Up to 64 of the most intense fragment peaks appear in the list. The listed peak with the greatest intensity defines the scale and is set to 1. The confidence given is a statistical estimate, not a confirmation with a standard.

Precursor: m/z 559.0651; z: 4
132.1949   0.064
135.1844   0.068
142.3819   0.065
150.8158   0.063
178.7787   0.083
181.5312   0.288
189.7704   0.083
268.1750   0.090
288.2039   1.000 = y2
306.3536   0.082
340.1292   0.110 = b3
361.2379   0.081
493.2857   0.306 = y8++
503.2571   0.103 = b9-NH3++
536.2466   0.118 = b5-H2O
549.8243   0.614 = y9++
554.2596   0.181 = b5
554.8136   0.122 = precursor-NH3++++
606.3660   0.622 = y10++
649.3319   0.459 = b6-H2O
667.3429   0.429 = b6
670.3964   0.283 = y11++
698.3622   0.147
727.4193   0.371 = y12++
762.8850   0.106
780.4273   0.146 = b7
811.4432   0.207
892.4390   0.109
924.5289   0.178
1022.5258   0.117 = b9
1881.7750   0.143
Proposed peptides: {"DSHLTLLNQLLQGLRQDLR": 0.99}
Monoisotopic mass: 2232.2339 Da | Mass error: -1.1 ppm | Intensity explained: 73% | Bonds covered: 9 of 18 | Order taken from the database: D1-H3, L4-T5, Q12-D17, L18-R19

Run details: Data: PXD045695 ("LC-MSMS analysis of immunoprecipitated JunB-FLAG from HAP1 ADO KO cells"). In terms of species, the sample is from Homo sapiens. Experimental condition: strain: HAP1; material: cells; genotype: ADO knockout, transfected with JUNB-FLAG plasmid; health: chronic myelogenous leukemia derived cell line; treatment: non-targeting control siRNA; dose: 25 nM siRNA; medium: IMDM; extract: JUNB-FLAG immunoprecipitation (Flag-Trap), Arg-C digest. Acquired on Orbitrap Eclipse with HCD.